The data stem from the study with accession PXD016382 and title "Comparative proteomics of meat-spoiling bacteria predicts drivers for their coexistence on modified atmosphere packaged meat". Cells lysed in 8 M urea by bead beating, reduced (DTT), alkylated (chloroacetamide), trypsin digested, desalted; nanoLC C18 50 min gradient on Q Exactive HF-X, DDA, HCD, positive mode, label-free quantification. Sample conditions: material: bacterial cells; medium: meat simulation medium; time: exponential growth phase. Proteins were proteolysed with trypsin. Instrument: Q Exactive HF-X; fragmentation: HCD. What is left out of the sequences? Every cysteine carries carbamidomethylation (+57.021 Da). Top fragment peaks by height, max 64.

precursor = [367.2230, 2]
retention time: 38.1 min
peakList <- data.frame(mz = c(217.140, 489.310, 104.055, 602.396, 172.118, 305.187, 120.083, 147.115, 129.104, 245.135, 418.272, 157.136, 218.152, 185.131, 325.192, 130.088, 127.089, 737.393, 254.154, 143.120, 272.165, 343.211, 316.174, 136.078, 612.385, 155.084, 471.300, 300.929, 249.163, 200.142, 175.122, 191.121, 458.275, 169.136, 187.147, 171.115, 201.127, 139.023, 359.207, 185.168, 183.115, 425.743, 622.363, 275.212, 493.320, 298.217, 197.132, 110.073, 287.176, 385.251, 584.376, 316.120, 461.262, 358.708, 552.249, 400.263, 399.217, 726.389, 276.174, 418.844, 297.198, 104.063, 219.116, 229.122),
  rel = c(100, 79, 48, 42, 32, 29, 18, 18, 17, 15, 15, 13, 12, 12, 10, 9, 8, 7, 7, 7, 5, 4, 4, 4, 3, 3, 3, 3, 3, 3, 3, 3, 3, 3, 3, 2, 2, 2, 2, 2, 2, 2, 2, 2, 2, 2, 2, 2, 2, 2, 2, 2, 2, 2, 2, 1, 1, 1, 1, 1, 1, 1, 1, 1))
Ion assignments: [(104.055, "immonium M"), (129.104, "y(1)-H2O"), (130.088, "y(1)-NH3"), (147.115, "y(1)"), (157.136, "internal-LA-CO"), (185.131, "internal-LA"), (200.142, "y(2)-H2O"), (201.127, "y(2)-NH3"), (217.140, "a(2)"), (218.152, "y(2)"), (245.135, "b(2)"), (254.154, "internal-ALS-H2O"), (272.165, "internal-ALS"), (287.176, "y(3)-H2O"), (298.217, "internal-LAL"), (305.187, "y(3)"), (316.174, "b(3)"), (358.708, "parent-NH3^2+"), (385.251, "internal-LALS"), (400.263, "y(4)-H2O"), (418.272, "y(4)"), (471.300, "y(5)-H2O"), (489.310, "y(5)"), (602.396, "y(6)")]
Call: MLALSAK [99%]
Modifications: none | Elemental formula: C32H60N8O9S | Calculated mass: 732.4204 Da | Explained intensity: 74% | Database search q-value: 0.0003 | Protein match: N5-carboxyaminoimidazole ribonucleotide synthase (purK, A0A1D2K8D7) | Residues: 22-28 | Protein's organism: Brochothrix thermosphacta | Measured neutral mass: 732.431 Da | Residues the ladder does not order: none